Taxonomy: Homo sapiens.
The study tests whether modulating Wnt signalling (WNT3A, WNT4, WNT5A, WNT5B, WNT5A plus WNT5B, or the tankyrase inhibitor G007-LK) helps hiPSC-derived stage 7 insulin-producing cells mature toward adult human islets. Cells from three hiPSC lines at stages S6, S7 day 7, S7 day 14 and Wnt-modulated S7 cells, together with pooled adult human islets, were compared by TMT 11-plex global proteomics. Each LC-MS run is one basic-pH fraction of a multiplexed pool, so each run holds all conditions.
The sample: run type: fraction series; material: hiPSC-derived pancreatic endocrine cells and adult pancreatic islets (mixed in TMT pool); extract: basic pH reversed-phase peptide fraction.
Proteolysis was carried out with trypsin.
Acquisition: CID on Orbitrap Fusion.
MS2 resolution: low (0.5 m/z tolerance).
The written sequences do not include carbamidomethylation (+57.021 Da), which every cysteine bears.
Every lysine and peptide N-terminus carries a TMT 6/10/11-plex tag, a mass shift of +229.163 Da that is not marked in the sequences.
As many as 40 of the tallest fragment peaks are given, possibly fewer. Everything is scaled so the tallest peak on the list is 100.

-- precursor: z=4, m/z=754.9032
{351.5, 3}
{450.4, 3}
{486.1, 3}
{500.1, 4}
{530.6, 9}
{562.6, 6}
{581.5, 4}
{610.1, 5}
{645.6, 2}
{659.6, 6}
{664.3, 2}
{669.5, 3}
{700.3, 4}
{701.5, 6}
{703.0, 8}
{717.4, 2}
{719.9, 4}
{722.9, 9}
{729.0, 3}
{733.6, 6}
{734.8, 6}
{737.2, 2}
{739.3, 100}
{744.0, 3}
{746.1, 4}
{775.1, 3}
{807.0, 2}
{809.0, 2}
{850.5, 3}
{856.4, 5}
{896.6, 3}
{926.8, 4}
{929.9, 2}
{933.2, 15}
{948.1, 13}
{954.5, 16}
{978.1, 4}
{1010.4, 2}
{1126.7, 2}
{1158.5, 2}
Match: NKPTVYGVSPNYDKWEM[+15.9949]ER
ID confidence: 0.99
Other possibilities: n/a
Elemental formula: C127[13C]12H213N30[15N]3O39S | Monoisotopic mass: 3015.5733 Da | Explained intensity: 8% | Taxon: Homo sapiens | Observed mass: 3015.584 Da
Ions assigned:
- b4^2+, 450.4
- b6^2+, 581.5
- b7^2+, 610.1
- b9^2+, 703.0
- y10^2+, 807.0
- y17^2+, 1158.5